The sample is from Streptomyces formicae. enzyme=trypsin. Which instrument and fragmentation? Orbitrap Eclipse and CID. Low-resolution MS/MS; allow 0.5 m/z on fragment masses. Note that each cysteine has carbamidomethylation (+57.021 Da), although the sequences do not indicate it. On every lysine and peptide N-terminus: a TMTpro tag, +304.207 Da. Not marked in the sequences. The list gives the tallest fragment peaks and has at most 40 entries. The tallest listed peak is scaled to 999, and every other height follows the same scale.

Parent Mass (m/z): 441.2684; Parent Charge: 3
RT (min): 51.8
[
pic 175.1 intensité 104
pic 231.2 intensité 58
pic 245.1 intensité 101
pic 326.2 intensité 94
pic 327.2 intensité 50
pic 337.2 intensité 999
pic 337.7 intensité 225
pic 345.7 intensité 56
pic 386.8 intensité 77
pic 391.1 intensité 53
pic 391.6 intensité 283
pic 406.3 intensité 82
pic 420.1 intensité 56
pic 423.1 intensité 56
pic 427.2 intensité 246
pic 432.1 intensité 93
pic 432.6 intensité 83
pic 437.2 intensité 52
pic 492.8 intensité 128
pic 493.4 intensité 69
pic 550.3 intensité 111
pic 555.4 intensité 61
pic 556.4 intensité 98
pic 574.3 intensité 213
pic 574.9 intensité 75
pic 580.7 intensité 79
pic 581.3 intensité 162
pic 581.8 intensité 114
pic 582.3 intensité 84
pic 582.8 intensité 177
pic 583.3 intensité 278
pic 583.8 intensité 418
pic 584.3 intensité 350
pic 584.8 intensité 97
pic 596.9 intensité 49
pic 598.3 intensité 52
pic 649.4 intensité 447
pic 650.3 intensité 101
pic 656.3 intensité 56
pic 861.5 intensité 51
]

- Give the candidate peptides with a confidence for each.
  RPDVIVYR 0.99

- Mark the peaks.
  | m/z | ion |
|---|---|
| 175.1 | y1 |
| 231.2 | b1++ |
| 337.2 | b3++ |
| 386.8 | b4++ |
| 420.1 | y3-NH3 |
| 437.2 | y3 |
| 492.8 | b6++ |
| 550.3 | y4 |
| 574.3 | b7++ |
| 649.4 | y5 |
| 650.3 | y5 iso1 |
| 656.3 | b3-NH3 |
| 861.5 | y7 |

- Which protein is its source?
  Putative restriction endonuclease domain-containing protein (KY5_5110c, A0A291QEZ1), residues 86 to 93.

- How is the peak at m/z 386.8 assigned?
  Peak m/z 386.8 -> b4++: the first 4 residues (RPDV), charge 2+.